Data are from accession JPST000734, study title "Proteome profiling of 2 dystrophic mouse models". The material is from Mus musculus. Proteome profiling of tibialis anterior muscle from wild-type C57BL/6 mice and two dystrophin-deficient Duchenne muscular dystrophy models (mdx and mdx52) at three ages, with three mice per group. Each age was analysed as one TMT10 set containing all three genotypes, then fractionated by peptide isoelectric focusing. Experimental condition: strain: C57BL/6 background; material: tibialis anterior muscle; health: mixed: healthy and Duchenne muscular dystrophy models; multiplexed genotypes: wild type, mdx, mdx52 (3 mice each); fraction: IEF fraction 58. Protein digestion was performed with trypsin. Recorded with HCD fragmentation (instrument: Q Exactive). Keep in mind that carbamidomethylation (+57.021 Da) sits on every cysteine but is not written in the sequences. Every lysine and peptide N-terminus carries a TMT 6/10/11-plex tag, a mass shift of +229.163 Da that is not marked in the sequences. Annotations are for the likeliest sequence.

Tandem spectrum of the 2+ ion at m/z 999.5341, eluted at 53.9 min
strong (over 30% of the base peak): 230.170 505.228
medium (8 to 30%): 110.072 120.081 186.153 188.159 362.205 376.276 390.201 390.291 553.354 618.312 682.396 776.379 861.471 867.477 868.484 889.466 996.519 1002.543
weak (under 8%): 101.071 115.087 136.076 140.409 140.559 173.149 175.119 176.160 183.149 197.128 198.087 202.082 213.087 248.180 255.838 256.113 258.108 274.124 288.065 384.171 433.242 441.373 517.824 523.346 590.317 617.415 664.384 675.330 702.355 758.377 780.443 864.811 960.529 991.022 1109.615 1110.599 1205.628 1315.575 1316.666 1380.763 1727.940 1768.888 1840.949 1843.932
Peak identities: no ion series assigned
Peptide call: none found
Precursor neutral mass: 1997.054 Da